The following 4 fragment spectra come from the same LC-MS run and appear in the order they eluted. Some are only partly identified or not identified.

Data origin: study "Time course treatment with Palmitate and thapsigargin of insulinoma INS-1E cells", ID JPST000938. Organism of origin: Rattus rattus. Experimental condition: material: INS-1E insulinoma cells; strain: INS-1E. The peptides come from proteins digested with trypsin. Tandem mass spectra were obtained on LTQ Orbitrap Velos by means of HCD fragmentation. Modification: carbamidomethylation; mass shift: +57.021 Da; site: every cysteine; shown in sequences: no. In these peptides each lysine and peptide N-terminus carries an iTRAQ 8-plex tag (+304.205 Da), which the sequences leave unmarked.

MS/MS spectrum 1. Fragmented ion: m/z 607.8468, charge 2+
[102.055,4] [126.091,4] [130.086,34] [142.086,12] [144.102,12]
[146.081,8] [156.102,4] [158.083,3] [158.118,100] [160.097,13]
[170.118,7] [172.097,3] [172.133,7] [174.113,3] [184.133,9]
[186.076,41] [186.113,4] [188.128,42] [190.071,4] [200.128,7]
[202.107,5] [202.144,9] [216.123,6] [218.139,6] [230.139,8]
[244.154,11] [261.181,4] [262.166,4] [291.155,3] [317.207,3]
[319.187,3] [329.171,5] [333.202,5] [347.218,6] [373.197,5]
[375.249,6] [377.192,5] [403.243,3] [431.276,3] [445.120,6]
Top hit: none found
Neutral mass: 1213.679 Da

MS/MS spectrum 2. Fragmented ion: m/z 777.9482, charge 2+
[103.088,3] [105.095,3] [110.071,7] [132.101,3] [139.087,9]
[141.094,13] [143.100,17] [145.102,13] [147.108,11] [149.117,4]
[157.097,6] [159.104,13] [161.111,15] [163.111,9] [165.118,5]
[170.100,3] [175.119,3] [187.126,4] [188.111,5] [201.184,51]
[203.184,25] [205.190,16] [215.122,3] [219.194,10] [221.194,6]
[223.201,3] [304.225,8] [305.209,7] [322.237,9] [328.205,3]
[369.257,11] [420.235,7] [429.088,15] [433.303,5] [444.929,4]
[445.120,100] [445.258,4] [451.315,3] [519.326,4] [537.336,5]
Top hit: no confident match
Neutral mass: 1553.882 Da

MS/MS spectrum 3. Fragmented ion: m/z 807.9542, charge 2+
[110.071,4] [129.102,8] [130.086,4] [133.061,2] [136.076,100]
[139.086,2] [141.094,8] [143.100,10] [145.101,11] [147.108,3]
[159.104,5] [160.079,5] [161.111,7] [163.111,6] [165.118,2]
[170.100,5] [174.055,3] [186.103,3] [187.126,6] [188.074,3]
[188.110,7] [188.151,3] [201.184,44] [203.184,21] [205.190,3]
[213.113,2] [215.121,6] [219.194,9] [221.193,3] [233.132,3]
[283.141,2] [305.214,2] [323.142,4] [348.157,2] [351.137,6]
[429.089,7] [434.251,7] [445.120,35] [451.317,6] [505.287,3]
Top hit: none found
Neutral mass: 1613.894 Da

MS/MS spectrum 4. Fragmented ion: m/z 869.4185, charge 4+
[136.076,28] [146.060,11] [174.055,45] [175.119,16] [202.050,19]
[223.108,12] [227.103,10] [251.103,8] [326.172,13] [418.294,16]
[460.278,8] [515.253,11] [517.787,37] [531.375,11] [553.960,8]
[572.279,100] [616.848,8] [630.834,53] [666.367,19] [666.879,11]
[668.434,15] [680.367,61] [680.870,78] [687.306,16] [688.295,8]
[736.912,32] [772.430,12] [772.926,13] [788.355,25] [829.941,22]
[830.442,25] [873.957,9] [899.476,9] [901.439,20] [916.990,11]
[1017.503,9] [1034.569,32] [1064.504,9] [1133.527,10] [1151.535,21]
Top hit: no confident match
Neutral mass: 3473.645 Da